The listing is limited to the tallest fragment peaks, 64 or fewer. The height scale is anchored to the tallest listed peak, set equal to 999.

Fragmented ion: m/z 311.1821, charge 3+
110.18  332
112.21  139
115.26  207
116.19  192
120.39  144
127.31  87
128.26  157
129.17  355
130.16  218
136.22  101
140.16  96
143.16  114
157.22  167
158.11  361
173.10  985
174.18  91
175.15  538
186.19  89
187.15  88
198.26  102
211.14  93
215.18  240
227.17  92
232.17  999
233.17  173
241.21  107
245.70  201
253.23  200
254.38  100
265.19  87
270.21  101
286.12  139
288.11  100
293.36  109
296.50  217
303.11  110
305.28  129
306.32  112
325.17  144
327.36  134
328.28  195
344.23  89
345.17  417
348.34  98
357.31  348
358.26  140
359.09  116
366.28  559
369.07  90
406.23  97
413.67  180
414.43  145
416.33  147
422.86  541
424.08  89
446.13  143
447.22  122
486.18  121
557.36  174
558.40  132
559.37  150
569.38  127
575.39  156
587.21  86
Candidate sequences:
#1 SLRETLGR [high, 99%]
Modified residues: none | Chemical formula: C38H70N14O13 | Calculated mass: 930.5247 Da | Matched intensity: 39% | Bond coverage: 6 of 7 | Order not shown by the fragments: E4-T5
Assignments: {"y1": 175.15, "y2": 232.17, "y3": 345.17, "y5": 575.39, "y6++": 366.28, "y7++": 422.86, "b3": 357.31, "y1-NH3": 158.11, "a2 or y3++": 173.10}

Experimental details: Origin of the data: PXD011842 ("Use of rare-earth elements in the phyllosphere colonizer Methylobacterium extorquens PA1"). The material is from Methylorubrum extorquens PA1. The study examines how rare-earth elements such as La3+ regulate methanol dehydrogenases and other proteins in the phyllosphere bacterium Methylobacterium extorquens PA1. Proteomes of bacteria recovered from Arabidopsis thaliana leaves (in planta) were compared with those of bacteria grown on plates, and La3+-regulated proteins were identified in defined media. The sample: strain: PA1; material: bacterial cells. Proteins were digested with trypsin. Fragmentation was carried out by HCD, with Orbitrap Fusion as the instrument. The fragment scans are low resolution (about ±0.5 m/z).